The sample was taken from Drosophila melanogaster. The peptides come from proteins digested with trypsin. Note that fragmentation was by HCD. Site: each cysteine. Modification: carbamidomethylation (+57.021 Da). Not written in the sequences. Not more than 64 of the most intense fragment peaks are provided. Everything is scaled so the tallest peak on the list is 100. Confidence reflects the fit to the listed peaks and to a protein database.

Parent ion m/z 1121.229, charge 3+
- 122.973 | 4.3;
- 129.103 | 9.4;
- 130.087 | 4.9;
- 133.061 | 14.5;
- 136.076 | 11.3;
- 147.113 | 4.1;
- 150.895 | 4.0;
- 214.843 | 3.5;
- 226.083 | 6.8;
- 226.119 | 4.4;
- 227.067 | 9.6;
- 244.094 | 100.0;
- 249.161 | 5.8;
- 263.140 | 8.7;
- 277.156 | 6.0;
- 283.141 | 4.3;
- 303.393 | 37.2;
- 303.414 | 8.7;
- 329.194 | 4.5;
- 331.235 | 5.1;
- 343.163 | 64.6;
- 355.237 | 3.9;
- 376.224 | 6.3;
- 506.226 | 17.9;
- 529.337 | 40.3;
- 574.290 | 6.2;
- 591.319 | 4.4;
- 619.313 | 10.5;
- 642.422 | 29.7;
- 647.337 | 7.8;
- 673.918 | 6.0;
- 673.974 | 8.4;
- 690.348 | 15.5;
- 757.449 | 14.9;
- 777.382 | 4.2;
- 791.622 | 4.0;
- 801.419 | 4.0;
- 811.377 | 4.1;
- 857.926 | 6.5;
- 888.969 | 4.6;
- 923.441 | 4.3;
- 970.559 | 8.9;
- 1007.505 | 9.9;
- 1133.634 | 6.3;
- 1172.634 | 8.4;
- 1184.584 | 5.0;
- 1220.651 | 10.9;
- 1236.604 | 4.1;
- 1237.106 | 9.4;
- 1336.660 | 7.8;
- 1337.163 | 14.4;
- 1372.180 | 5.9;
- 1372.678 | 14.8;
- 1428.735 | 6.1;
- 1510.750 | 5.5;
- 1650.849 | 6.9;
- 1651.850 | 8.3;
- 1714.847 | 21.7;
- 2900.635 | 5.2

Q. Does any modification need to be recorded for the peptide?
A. Yes. Present: oxidation on M19.

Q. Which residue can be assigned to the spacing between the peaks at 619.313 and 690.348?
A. The interval measures 71.035 and matches alanine (A), residue mass 71.037.

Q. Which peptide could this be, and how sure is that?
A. DQVYLASLETLDNGKPYSM[Oxidation]SYNVDLPTAIK (0.99)

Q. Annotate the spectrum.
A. y(1) = 147.113 | y(3) = 331.235 | y(5) = 529.337 | y(6) = 642.422 | y(7) = 757.449 | y(9) = 970.559 | y(10) = 1133.634 | y(11) = 1220.651 | y(15) = 1714.847 | y(15)++ = 857.926 | y(18)++ = 1007.505 | y(22)++ = 1236.604 | y(24)++ = 1336.660 | y(25)++ = 1372.180 | y(26)++ = 1428.735 | b(2) = 244.094 | b(3) = 343.163 | b(4) = 506.226 | b(5) = 619.313 | b(6) = 690.348 | b(7) = 777.382 | y(1)-H2O = 129.103 | y(1)-NH3 = 130.087 | y(15)-CH4SO = 1650.849 | b(2)-H2O = 226.083 | b(2)-NH3 = 227.067 | a(5) = 591.319 | internal YL-CO = 249.161 | internal VY = 263.140 | internal YL = 277.156 | internal VYL = 376.224 | immonium Y = 136.076 | y(22)++ 13C = 1237.106 | y(24)++ 13C = 1337.163 | y(25)++ 13C = 1372.678 | y(15)-CH4SO 13C = 1651.850

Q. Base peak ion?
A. The identity of the m/z 244.094 peak is b(2): the first 2 residues (DQ), charge 1+.

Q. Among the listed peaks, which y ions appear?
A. y1, y3, y5, y6, y7, y9, y10, y11, y15, y18, y22, y24, y25 and y26.